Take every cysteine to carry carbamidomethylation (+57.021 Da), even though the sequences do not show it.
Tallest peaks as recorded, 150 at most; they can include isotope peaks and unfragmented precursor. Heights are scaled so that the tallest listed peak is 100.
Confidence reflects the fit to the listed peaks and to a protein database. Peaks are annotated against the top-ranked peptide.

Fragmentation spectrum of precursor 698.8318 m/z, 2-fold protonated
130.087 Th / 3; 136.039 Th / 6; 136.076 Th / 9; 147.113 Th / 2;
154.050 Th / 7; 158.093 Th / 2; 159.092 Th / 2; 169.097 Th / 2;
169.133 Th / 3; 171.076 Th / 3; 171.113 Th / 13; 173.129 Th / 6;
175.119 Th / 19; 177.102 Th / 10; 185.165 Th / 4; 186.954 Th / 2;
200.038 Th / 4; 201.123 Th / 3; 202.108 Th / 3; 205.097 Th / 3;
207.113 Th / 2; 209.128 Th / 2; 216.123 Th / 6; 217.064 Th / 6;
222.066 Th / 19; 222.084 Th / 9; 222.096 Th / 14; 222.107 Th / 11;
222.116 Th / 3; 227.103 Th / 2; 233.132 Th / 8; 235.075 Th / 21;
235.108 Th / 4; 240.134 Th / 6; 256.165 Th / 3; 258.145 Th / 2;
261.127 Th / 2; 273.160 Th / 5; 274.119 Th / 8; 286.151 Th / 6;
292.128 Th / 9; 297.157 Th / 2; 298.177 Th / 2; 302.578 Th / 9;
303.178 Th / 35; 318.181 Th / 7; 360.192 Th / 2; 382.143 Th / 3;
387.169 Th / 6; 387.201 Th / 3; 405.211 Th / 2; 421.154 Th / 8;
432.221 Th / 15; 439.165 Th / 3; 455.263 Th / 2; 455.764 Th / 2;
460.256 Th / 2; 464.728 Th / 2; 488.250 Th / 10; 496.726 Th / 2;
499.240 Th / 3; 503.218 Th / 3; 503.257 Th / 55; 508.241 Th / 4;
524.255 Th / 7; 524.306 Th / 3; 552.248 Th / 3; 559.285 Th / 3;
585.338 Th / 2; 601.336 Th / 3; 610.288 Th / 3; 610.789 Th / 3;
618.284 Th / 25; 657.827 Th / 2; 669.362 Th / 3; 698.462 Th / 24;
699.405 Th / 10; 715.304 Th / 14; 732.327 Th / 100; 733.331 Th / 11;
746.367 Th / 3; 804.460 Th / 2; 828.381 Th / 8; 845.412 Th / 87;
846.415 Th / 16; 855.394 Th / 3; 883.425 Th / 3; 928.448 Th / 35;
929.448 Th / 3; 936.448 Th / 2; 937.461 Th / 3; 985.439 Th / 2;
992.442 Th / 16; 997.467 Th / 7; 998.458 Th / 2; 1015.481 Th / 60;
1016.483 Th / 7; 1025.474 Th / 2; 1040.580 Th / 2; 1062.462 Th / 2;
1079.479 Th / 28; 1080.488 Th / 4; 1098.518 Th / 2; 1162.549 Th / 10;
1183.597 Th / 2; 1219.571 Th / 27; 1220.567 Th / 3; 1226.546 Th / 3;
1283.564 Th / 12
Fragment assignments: 732.33: y6, 845.41: y7, 1015.48: y9-CH4SO, 503.26: y4, 303.18: y2, 928.45: y8-CH4SO, 1079.48: y9, 1219.57: y11-CH4SO, 618.28: y5, 235.08: int. SM(+15.99), 175.12: y1, 846.42: y7 M+1, 992.44: y8, 432.22: y3, 715.30: y6-NH3, 171.11: b2, 1283.56: y11, 733.33: y6 M+1, 488.25: b5-CH4SO, 1162.55: y10-CH4SO, 177.10: int. GF-CO, 292.13: int. GFS, 274.12: int. GFS-H2O, 828.38: y7-NH3, 233.13: int. M(+15.99)I-CO, 524.26: a5, 1016.48: y9-CH4SO M+1, 318.18: b3, 286.15: y2-NH3, 217.06: int. SM(+15.99)-H2O, 1080.49: y9 M+1, 235.11: int. FS, 205.10: int. GF, 929.45: y8-CH4SO M+1, 552.25: b5, 387.20: b4-H2O, 382.14: int. FSM(+15.99), 1226.55: y10, 601.34: b6-CH4SO, 439.17: int. GFSM(+15.99), 1220.57: y11-CH4SO M+1, 496.73: y8²⁺, 1062.46: y9-NH3, 261.13: int. M(+15.99)I, 405.21: b4, 464.73: y8-CH4SO²⁺, 158.09: y1-NH3, 207.11: int. FS-CO
Best candidate: IGFSM(+15.99)INDAEQR
Assignment confidence: very high
Mods: oxidation on M5; Molecular formula: C58H93N17O21S; Calculated monoisotopic mass: 1395.6453 Da; Precursor mass error: +2.7 ppm; Backbone bonds with an ion: 11 of 11; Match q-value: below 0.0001; Source protein: Cysteine synthase (KK1_032004, A0A151RV53); Position in protein: 106-117

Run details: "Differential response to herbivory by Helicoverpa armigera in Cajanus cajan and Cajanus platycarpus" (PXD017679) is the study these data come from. Derived from Cajanus cajan. Digestion of the proteins employed trypsin. Measured on Q Exactive HF.